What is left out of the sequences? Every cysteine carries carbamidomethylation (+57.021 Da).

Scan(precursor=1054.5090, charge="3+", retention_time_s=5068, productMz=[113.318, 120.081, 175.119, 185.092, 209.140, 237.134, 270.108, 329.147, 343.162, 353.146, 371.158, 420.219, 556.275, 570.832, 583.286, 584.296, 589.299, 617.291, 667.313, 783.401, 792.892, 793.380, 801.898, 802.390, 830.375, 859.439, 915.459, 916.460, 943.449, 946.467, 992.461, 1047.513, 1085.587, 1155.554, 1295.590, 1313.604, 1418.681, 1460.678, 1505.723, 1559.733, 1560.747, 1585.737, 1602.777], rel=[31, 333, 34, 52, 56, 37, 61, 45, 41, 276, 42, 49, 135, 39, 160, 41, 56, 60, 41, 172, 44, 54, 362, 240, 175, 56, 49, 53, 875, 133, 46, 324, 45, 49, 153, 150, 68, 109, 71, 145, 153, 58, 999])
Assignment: HVISDDYLPDGTFVPSGSNITYSIYSTGR 0.99
Mods: none; Chemical formula: C141H209N35O48; Mass error: +2.0 ppm; Matched intensity: 87%; Precursor neutral mass: 3160.505 Da; Residues the ladder does not order: H1-V2, I3-D6, P9-D10, G11-T12, G17-I20, S23-I24, S26-G28
Matched peaks: immonium F (120.081), y1 (175.119), PS internal (185.092), a2 (209.140), b2 (237.134), PDG internal (270.108), PSGS internal (329.147), PDGT internal (371.158), y4 (420.219), PSGSNI internal (556.275), y5 (583.286), PDGTFV internal (617.291), b6 (667.313), y7 (783.401), y15-H2O++ (792.892), y15-NH3++ (793.380), y15++ (801.898), b7 (830.375), a8 (915.459), y17-NH3++ (916.460), b8 (943.449), y8 (946.467), b19-H2O++ (992.461), y9 (1047.513), b10 (1155.554), b12-H2O (1295.590), b12 (1313.604), y13 (1418.681), b13 (1460.678), y14 (1505.723), b14 (1559.733), b14 13C (1560.747), y15-NH3 (1585.737), y15 (1602.777)

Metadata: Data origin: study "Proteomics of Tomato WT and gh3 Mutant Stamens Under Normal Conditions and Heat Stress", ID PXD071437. Species: Solanum lycopersicum. Stamens ground, lysed in SDT buffer, FASP tryptic digestion, nano-UPLC coupled to Q Exactive Plus orbitrap mass spectrometer. Experimental condition: strain: Micro-Tom; material: stamens from 10 mm floral buds. Enzymatic digestion was performed using trypsin.